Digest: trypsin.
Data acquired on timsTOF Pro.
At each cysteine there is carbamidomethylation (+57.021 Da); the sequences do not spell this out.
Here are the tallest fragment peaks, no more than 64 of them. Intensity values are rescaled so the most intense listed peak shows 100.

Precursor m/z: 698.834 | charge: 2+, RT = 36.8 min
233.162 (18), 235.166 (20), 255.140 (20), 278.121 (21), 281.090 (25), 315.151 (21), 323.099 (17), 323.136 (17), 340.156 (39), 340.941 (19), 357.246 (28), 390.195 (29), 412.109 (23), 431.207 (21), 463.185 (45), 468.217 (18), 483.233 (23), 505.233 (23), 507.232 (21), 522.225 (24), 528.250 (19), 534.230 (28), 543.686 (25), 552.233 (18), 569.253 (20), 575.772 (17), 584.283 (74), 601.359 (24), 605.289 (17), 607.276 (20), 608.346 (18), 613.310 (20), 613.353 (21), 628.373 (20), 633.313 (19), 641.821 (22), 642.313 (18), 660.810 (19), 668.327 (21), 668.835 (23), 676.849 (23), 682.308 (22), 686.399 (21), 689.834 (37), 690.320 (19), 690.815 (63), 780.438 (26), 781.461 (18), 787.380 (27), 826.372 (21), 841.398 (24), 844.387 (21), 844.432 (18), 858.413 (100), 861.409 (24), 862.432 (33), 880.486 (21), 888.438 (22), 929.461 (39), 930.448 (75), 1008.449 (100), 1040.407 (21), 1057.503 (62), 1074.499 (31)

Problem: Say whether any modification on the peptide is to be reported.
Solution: No modification to report.

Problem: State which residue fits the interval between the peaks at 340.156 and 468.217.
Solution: The step is 128.061; glutamine (Q) has residue mass 128.059 and matches it.

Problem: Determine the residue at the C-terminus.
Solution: Arginine (R).

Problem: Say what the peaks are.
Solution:
323.136,b3-NH3
340.156,b3
468.217,b4
522.225,b5-NH3
584.283,y11-H2O++
613.310,y5
633.313,y12-NH3++
641.821,y12++
689.834,prec-H2O++
690.320,prec-NH3++
787.380,y7
841.398,y8-NH3
858.413,y8
929.461,y9
1057.503,y10

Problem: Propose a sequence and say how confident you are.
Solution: NPQQAASSFGPHR
Posterior probability: 99%